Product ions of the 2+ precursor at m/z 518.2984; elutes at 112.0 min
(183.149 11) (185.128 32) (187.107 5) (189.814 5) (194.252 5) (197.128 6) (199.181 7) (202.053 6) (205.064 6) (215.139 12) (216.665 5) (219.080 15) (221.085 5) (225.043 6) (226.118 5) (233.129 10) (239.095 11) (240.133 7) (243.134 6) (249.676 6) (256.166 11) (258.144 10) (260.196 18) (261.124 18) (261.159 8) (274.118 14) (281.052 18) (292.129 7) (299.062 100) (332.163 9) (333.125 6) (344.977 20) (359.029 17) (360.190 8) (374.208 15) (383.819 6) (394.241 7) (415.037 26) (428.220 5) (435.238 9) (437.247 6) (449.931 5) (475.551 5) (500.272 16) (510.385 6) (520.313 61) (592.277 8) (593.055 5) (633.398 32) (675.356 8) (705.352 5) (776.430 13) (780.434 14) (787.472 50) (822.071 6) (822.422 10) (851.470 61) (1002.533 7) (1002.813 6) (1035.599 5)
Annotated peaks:
b2: 185.13
b3: 256.17
y2: 260.20
int. IAM[Oxidation]: 332.16
int. LPY: 374.21
y4: 520.31
y5: 633.40
y6: 780.43
y7-CH4SO: 787.47
y7: 851.47
precursor: 1035.60
Sequence: AIAM[Oxidation]LPYIK
How sure: 99%
Mods: oxidation on M4; Formula: C49H82N10O12S; Theoretical neutral mass: 1034.5834 Da; Bond coverage: 5 of 8; Organism: Chlorobaculum tepidum; Precursor neutral mass: 1034.582 Da

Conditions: Sampled organism(s): Chlorobaculum tepidum TLS. Experimental condition: material: whole cell lysate; time: 40 hours post incubation. The sample was digested using trypsin. These are HCD spectra.